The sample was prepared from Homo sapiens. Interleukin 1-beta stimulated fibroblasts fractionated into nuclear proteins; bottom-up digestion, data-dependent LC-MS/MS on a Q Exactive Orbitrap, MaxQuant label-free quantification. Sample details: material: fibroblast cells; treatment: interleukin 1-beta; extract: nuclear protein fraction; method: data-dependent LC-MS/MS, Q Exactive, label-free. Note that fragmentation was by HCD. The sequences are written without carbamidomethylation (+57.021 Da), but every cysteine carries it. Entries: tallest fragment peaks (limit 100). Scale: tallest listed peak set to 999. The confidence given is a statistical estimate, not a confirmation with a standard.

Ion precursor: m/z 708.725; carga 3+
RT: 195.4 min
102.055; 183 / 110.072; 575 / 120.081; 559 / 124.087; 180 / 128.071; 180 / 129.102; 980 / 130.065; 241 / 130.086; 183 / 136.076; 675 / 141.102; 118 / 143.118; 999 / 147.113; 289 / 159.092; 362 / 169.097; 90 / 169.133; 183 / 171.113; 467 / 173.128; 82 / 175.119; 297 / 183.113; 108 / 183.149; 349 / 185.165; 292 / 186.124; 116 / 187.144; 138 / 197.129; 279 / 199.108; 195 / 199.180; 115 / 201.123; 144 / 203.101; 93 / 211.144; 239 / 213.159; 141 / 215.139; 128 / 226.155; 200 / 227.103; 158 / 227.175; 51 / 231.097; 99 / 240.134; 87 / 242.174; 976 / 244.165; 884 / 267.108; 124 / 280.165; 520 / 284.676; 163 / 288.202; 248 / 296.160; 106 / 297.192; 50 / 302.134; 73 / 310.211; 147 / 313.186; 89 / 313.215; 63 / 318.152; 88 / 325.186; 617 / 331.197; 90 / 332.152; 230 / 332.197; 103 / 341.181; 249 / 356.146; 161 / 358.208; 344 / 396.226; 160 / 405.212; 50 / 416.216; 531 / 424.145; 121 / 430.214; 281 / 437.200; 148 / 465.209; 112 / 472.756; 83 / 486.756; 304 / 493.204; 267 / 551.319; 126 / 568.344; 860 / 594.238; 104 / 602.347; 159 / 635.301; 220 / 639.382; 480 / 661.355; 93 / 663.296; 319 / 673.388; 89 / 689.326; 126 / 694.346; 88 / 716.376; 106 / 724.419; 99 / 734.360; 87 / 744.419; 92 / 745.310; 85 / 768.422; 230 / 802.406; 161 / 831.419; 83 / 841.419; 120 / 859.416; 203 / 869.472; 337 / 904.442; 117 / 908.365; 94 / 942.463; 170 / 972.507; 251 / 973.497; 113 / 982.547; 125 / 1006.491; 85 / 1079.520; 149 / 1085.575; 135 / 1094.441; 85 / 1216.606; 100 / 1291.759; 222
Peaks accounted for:
147.113,y1+ +K
244.165,y2+ +P
358.208,y3+ +N
568.344,y5+ +PL
284.676,y5++
639.382,y6+ +A
768.422,y7+ +E
869.472,y8+ +T
982.547,y9+ +L
129.102,y1-H2O+
130.086,y1-NH3+
226.155,y2-H2O+
341.181,y3-NH3+
551.319,y5-NH3+
120.081,b2-NH3++
302.134,int TEA
325.186,int PLN
356.146,int PEE
396.226,int APLN
493.204,int PEEH
102.055,imm(E)
110.072,imm(H)
Ranked matches:
* RVAPEEHPILLTEAPLNPK (0.90)
Molecular formula: C96H158N26O28 | Calculated monoisotopic mass: 2123.1739 Da | Matched intensity: 35% | Bond coverage: 8 of 18 | Order not shown by the fragments: R1-L10, P15-L16